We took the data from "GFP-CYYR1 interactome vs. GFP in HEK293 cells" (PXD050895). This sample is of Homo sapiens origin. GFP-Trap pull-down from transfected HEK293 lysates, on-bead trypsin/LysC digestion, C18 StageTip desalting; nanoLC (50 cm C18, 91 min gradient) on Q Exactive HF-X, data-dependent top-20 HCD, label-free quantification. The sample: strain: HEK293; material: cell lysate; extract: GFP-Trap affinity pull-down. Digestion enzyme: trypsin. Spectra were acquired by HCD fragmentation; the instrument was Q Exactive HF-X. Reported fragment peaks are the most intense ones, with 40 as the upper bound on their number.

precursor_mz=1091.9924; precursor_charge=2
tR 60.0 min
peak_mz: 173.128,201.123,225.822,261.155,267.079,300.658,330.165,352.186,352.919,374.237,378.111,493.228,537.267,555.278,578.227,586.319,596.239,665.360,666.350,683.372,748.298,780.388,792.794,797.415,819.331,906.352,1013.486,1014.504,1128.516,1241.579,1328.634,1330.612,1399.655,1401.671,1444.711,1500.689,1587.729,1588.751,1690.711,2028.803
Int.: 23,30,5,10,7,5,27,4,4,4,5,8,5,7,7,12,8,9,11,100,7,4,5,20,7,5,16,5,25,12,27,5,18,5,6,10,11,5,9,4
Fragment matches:
261.155,y2
374.237,y3
586.319,y5
683.372,y6
797.415,y7
1013.486,y9
1128.516,y10
1241.579,y11
1328.634,y12
1399.655,y13
1500.689,y14
1587.729,y15
201.123,b2
330.165,b3
493.228,b4
596.239,b5
665.360,y6-H2O
666.350,y6-NH3
780.388,y7-NH3
578.227,b5-H2O
173.128,a2
267.079,int. YC
537.267,int. PPDLN
Sequence: SLEYCSTASIDSENPPDLNK
Estimated probability: 0.99
Modifications: none
Formula: C91H143N23O37S
Precursor mass error: -1.5 ppm
Cleavages seen: 15 of 19
From protein: DNA-dependent protein kinase catalytic subunit (PRKDC, P78527)
Residues: 3010-3029